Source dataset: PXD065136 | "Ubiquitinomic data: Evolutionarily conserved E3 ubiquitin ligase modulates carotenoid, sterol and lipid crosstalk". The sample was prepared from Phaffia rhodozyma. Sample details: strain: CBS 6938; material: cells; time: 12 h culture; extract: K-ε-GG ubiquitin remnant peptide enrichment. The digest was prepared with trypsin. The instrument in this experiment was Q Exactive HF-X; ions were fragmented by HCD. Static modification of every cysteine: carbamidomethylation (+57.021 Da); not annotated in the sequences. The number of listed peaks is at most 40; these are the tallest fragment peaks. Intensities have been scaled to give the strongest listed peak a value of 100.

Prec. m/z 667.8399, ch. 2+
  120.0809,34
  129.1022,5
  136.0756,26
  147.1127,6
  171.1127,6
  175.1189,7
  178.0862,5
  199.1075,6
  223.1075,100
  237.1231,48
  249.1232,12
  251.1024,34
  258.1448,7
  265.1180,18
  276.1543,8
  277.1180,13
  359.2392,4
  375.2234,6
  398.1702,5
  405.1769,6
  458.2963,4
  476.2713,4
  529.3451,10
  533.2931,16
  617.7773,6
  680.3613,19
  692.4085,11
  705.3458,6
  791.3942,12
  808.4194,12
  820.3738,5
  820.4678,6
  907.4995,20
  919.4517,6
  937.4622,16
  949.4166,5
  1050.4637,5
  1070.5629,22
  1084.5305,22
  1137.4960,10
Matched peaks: imm Y (136.0756), y1+ (175.1189), a2+ (237.1231), b2+ (265.1180), y3+ (359.2392), y5+ (529.3451), y6+ (692.4085), y7+ (820.4678), y8+ (907.4995), y9+ (1070.5629)
Likeliest peptide: TYYSQYGLAIR (0.99)
Elemental formula: C62H91N15O18
Monoisotopic mass: 1333.6667 Da
Error: -1.1 ppm
Cleavages seen: 7 of 10
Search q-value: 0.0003
Species: Phaffia rhodozyma
Observed mass: 1333.665 Da
Apparently also in the isolation window: SYFEQFGTVEK, 2+, precursor 667.82. Ions: y1+ (147.1127), b2+ (251.1024), y2+ (276.1543), y3+ (375.2234), b3+ (398.1702), y4+ (476.2713), y5+ (533.2931), y6+ (680.3613), y7+ (808.4194), y8+ (937.4622), y9+ (1084.5305)